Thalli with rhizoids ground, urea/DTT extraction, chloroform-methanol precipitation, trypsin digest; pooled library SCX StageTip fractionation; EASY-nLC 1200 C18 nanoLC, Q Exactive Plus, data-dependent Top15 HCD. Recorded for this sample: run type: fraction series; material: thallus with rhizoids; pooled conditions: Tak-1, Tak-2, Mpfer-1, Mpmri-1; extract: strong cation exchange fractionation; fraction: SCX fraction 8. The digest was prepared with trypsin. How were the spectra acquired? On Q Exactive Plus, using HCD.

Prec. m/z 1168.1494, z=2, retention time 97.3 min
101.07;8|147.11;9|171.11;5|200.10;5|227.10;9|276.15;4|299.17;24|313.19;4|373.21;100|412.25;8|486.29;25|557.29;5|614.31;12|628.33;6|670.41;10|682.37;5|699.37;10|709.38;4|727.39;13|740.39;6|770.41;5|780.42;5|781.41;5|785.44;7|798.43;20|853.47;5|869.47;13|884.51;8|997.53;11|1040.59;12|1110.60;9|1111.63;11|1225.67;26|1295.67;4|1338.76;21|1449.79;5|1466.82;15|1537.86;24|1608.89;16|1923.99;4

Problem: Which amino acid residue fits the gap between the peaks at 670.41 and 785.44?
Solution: The match is aspartate (D): gap 115.03, residue mass 115.03.

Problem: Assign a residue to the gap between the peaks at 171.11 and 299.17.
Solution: The two peaks differ by 128.06; this matches glutamine (Q), residue mass 128.06.

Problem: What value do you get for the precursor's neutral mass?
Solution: 2334.284 Da, where the mass equals 2 times (m/z − 1.00728).

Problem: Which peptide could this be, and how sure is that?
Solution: VAQLSDLAAQINAGVVDAIIPEK (confidence 0.99)

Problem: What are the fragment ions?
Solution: imm. Q (101.07); y1 (147.11); b2 (171.11); int AQ (200.10); int PE (227.10); y2 (276.15); b3 (299.17); int AQL (313.19); y3 (373.21); b4 (412.25); y4 (486.29); b6 (614.31); y6 (670.41); b7-H2O (709.38); b7 (727.39); b8-H2O (780.42); b8-NH3 (781.41); y7 (785.44); b8 (798.43); b9 (869.47); y8 (884.51); b10 (997.53); y10 (1040.59); b11 (1110.60); y11 (1111.63); y12 (1225.67); y13 (1338.76); y14-NH3 (1449.79); y14 (1466.82); y15 (1537.86); y16 (1608.89)

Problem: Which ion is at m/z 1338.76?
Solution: m/z 1338.76 = y13; the last 13 residues (INAGVVDAIIPEK), charge 1+.

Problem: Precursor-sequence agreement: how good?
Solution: +2.0 ppm, based on a calculated m/z of 1168.1470.